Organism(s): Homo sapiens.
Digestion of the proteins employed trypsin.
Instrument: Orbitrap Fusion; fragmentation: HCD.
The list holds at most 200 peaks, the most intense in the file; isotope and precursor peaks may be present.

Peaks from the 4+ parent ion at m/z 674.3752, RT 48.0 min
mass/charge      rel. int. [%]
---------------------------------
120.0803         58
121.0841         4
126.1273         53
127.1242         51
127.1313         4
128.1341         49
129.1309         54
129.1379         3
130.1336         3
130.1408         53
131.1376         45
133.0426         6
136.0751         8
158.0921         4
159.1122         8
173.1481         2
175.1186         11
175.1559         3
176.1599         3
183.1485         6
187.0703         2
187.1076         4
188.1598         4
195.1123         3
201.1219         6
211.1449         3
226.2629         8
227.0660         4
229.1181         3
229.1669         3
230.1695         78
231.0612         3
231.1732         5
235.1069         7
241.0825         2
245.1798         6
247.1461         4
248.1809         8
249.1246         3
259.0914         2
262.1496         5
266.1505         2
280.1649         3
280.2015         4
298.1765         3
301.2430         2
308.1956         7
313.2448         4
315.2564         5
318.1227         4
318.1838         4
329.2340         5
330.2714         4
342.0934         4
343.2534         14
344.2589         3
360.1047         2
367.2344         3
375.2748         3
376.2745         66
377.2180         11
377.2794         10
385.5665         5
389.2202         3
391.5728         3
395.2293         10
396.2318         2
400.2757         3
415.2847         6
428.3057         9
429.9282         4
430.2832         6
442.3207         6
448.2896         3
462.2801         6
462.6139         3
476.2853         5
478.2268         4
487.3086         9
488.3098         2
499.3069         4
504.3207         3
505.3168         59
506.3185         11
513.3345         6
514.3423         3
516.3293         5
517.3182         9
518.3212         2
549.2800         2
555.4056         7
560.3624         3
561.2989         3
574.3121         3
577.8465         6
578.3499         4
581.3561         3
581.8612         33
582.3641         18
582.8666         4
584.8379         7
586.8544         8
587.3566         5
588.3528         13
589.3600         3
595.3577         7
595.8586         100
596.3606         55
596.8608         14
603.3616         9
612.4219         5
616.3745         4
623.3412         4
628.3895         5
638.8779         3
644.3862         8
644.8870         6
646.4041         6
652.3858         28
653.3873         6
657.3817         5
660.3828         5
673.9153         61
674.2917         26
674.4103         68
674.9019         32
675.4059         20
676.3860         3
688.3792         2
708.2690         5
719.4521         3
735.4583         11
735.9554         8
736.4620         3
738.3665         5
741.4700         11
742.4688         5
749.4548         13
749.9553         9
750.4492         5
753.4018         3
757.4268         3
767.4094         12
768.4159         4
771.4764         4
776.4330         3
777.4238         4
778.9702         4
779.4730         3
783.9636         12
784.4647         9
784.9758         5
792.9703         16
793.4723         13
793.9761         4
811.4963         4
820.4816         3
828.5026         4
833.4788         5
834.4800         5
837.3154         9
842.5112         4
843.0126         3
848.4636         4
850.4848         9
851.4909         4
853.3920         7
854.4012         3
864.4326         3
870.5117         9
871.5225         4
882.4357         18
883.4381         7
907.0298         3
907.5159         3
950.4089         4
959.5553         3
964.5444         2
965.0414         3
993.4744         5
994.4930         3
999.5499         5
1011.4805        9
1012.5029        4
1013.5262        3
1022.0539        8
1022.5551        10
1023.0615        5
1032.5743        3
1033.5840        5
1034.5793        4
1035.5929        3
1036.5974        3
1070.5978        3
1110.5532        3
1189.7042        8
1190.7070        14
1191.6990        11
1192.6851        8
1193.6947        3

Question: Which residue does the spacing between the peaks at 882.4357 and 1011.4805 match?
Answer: The step is 129.0448; glutamate (E) has residue mass 129.0426 and matches it.

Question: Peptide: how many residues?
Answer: 19 residues long.

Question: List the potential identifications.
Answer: (tmt)-LSSASTGK(tmt)PPLSVEDDFEK(tmt) - confident, 99%

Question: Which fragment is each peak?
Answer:
| m/z | ion |
|---|---|
| 120.0803 | F immonium |
| 121.0841 | F immonium iso1 |
| 126.1273 | tag reporter |
| 127.1242 | tag reporter |
| 127.1313 | tag reporter |
| 128.1341 | tag reporter |
| 129.1309 | tag reporter |
| 129.1379 | tag reporter |
| 130.1336 | tag reporter |
| 130.1408 | tag reporter |
| 131.1376 | tag reporter |
| 159.1122 | internal SV-CO |
| 183.1485 | internal PL-CO |
| 187.1076 | internal SV |
| 195.1123 | internal PP |
| 201.1219 | internal LS |
| 211.1449 | internal PL |
| 229.1181 | internal VE |
| 230.1695 | cleaved tag |
| 231.0612 | internal DD |
| 231.1732 | cleaved tag iso1 |
| 280.1649 | internal PLS-H2O |
| 298.1765 | internal PLS |
| 308.1956 | internal PPL |
| 315.2564 | a1 |
| 318.1838 | y3-NH3²⁺ |
| 342.0934 | internal EDD-H2O |
| 343.2534 | b1 |
| 344.2589 | b1 iso1 |
| 360.1047 | internal EDD |
| 376.2745 | y1 |
| 377.2794 | y1 iso1 |
| 395.2293 | internal PPLS |
| 396.2318 | internal PPLS iso1 |
| 415.2847 | internal GK(tmt) |
| 430.2832 | b2 |
| 487.3086 | y2-H2O |
| 488.3098 | y2-H2O iso1 |
| 499.3069 | b3-H2O |
| 505.3168 | y2 |
| 506.3185 | y2 iso1 |
| 516.3293 | internal TGK(tmt) |
| 517.3182 | b3 |
| 518.3212 | b3 iso1 |
| 560.3624 | a4 |
| 586.8544 | b8-H2O²⁺ |
| 587.3566 | b8-H2O²⁺ iso1 |
| 588.3528 | b4 |
| 589.3600 | b4 iso1 |
| 595.8586 | b8²⁺ |
| 596.3606 | b8²⁺ iso1 |
| 596.8608 | b8²⁺ iso2 |
| 603.3616 | internal STGK(tmt) |
| 623.3412 | internal PPLSVE |
| 644.3862 | b9²⁺ |
| 644.8870 | b9²⁺ iso1 |
| 652.3858 | y3 |
| 653.3873 | y3 iso1 |
| 657.3817 | b5-H2O |
| 749.4548 | b11²⁺ |
| 749.9553 | b11²⁺ iso1 |
| 767.4094 | y4 |
| 768.4159 | y4 iso1 |
| 776.4330 | b6 |
| 783.9636 | b12-H2O²⁺ |
| 784.4647 | b12-H2O²⁺ iso1 |
| 792.9703 | b12²⁺ |
| 793.4723 | b12²⁺ iso1 |
| 793.9761 | b12²⁺ iso2 |
| 842.5112 | b13²⁺ |
| 843.0126 | b13²⁺ iso1 |
| 864.4326 | y5-H2O |
| 882.4357 | y5 |
| 883.4381 | y5 iso1 |
| 907.0298 | b14²⁺ |
| 964.5444 | b15²⁺ |
| 965.0414 | b15²⁺ iso1 |
| 993.4744 | y6-H2O |
| 1011.4805 | y6 |
| 1022.0539 | b16²⁺ |
| 1022.5551 | b16²⁺ iso1 |
| 1023.0615 | b16²⁺ iso2 |
| 1110.5532 | y7 |
| 1190.7070 | b8 |

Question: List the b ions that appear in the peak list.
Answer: b1, b2, b3, b4, b6, b8, b9, b11, b12, b13, b14, b15 and b16.

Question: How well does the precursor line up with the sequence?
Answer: From the calculated m/z, 674.3756, an error of -0.6 ppm follows.

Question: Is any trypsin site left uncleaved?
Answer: None present.